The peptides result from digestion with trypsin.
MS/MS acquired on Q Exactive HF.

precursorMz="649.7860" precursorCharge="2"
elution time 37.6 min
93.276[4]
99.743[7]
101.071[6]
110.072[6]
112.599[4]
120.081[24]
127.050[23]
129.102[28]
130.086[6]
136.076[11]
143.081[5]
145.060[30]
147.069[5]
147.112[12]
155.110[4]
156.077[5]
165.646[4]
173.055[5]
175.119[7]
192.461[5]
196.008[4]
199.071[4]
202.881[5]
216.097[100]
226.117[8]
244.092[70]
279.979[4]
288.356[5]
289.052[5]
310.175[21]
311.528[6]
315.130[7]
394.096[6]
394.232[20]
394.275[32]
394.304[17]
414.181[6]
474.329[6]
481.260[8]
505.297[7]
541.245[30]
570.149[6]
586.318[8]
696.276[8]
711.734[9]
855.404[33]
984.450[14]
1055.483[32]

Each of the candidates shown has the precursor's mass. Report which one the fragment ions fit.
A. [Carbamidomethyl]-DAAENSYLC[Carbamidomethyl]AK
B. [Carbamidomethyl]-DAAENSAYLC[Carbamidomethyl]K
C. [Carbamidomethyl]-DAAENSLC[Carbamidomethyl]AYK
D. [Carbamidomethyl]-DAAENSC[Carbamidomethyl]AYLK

Answer: C

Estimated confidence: 0.85
Marked peaks: y1-H2O = 129.10, y1-NH3 = 130.09, imm Y = 136.08, int. AA = 143.08, a1 = 145.06, y1 = 147.11, b1 = 173.06, a2 = 216.10, b2 = 244.09, y2 = 310.18, b3 = 315.13, y4 = 541.25, y7 = 855.40, y8 = 984.45, y9 = 1055.48